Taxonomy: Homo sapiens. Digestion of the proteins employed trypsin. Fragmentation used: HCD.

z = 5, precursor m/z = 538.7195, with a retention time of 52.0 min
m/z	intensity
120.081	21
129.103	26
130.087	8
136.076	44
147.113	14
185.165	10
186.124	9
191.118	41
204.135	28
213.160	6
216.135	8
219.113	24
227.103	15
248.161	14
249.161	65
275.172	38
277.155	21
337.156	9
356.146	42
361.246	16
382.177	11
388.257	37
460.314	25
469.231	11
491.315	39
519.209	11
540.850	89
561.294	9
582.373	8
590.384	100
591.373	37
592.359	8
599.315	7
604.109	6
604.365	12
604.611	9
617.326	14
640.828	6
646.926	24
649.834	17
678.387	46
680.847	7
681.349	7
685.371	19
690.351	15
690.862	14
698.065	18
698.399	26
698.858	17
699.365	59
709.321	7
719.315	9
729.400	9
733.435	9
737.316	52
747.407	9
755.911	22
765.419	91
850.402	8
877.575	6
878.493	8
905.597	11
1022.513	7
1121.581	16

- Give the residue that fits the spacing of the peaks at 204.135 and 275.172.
  The match is alanine (A): gap 71.037, residue mass 71.037.

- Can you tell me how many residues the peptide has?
  The peptide is 24 residues long.

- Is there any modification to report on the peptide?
  Modifications to report: none.

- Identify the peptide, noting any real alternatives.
  YISKMFLRGDSVIVVLRNPLIAGK
ID confidence: confident
Could also be: none

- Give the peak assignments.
  590.384: y(11) 2+; 540.850: y(10) 2+; 249.161: a(2); 699.365: b(12) 2+; 136.076: imm Y; 491.315: y(9) 2+; 275.172: y(3); 388.257: y(4); 204.135: y(2); 698.399: b(18) 3+ isotope; 129.103: y(1)-H2O; 646.926: y(12) 2+; 755.911: b(13) 2+; 120.081: imm F; 277.155: b(2); 698.065: b(18) 3+; 649.834: b(11) 2+; 147.113: y(1); 185.165: internal VI-CO; 186.124: y(2)-H2O; 733.435: y(20) 3+; 130.087: y(1)-NH3; 216.135: internal SK; 213.160: internal VI; 640.828: b(11)-H2O 2+

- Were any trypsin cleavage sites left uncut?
  3 skipped, after K4, R8 and R17.

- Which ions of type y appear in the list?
  y1, y2, y3, y4, y9, y10, y11, y12 and y20.